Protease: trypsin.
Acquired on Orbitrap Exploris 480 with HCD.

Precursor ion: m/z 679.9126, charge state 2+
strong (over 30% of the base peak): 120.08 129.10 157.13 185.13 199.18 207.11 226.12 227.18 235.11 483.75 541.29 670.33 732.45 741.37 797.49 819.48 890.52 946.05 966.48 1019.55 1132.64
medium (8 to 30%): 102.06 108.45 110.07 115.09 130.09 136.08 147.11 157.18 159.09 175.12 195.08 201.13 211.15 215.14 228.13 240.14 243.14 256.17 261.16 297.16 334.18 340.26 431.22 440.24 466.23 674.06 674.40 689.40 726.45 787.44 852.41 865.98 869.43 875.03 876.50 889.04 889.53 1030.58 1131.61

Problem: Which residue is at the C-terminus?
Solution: It is arginine (R).

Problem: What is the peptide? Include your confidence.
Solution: LILEASPAYLIR, probability 99%

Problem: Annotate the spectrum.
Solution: 1132.64 y10, 890.52 y8, 1019.55 y9, 199.18 a2, 227.18 b2, 732.45 y6, 819.48 y7, 175.12 y1, 102.06 Imm-E, 136.08 Imm-Y, 340.26 b3
Probable second peptide in the scan: LAALEKEKFLFSFLNPQAETGHAR, 4+, precursor 680.12. Ions: 185.13 b2, 256.17 b3, 440.24 y4, 541.29 y5, 670.33 y6, 741.37 y7, 869.43 y8, 966.48 y9